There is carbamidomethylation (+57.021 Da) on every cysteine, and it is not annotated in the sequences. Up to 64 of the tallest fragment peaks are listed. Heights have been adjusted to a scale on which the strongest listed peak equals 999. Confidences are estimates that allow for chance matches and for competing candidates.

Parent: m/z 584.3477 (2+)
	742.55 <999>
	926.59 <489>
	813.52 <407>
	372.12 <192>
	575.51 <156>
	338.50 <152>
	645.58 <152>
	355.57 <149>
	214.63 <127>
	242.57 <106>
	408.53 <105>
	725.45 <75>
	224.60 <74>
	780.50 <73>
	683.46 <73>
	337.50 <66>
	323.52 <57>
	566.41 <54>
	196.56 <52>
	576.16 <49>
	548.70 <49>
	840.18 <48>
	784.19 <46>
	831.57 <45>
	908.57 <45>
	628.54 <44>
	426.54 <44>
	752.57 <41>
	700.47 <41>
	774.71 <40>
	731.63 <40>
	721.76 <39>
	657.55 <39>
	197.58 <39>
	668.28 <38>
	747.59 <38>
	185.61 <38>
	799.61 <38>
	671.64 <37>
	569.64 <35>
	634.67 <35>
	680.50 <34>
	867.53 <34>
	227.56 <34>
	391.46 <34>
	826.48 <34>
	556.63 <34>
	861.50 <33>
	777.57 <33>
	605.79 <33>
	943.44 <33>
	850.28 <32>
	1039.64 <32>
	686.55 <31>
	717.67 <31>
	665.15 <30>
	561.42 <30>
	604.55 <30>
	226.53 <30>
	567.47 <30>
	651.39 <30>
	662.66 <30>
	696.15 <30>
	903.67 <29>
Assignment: QLLAPPPLYR [almost certain, 99%]
Mods: none | Molecular formula: C56H90N14O13 | Mass error: -0.3 ppm | Protein match: Heat shock protein beta-7-like (LOC110089830, A0A6J0V9B7) | Protein's organism: Pogona vitticeps | Neutral mass: 1166.681 Da
Interpreted peaks:
214.63 a2
242.57 b2
337.50 b3-H2O
338.50 y2 or b3-NH3
355.57 b3
372.12 y6^2+
408.53 b4-H2O
426.54 b4
548.70 y4
575.51 parent-H2O^2+
628.54 y5-NH3
645.58 y5
717.67 b7
742.55 y6
813.52 y7
926.59 y8

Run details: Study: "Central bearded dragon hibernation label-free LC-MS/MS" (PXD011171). Organism of origin: Pogona vitticeps. Digested with trypsin. Acquisition was done on Orbitrap Fusion Lumos. Fragment tolerance: 0.5 m/z.